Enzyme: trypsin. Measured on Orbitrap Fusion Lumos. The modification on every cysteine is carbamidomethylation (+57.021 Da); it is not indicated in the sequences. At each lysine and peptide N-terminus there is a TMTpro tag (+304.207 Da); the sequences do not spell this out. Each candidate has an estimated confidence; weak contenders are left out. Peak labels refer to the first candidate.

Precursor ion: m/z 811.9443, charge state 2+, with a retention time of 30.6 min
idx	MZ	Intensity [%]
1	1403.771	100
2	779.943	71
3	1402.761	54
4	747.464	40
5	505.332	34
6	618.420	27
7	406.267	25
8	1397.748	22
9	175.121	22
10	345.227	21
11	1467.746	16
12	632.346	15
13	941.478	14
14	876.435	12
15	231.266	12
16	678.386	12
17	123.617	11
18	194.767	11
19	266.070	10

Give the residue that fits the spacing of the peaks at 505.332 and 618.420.
The spacing of 113.088 matches leucine or isoleucine (L/I), whose residue mass is 113.084.

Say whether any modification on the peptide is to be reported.
Yes - oxidation on M6.

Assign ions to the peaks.
y1 (175.121) | y3 (345.227) | y6 (632.346) | y8 (876.435) | b1 (406.267) | b2 (505.332) | b3 (618.420) | b4 (747.464) | y9-CH4SO (941.478)

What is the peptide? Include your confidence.
1. TVIEPM(ox)ASEGLR 99%

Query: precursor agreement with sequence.
The theoretical value, m/z 811.9408, yields a relative error of +4.3 ppm.

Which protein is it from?
Plasma membrane calcium-transporting ATPase 1 (Atp2b1, G5E829), residues 635 to 646.

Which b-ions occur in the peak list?
b1, b2, b3 and b4.